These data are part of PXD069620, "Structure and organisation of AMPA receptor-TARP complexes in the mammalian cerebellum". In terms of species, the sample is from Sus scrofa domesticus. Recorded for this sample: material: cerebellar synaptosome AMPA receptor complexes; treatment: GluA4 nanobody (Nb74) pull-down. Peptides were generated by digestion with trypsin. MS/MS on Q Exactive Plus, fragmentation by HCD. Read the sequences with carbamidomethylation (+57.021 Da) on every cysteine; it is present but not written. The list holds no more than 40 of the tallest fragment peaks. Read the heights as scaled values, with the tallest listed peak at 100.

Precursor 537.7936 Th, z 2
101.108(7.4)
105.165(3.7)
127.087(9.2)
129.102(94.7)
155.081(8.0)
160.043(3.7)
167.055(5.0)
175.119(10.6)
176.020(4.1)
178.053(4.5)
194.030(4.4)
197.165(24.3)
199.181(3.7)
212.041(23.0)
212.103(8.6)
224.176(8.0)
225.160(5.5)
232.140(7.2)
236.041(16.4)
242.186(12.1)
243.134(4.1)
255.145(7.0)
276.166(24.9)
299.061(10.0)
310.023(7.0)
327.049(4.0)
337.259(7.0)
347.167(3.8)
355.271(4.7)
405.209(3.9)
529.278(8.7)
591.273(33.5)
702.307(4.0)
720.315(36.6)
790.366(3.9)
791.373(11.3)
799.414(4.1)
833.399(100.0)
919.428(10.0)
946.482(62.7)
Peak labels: a1 (101.11); y1 (175.12); b2-18 (224.18); b2-17 (225.16); b2 (242.19); internal LE (243.13); y2 (276.17); b3-18 (337.26); b3 (355.27); y3 (405.21); parent-17^2 (529.28); y5 (591.27); y6-18 (702.31); y6 (720.32); b7 (799.41); y7 (833.40); y8 (946.48)
Sequence: KLLEGEETR
Confidence: very high, 99%
Other possibilities: none
Modified residues: none
Calculated mass: 1073.5717 Da
Error: +0.9 ppm
Explained intensity: 55%
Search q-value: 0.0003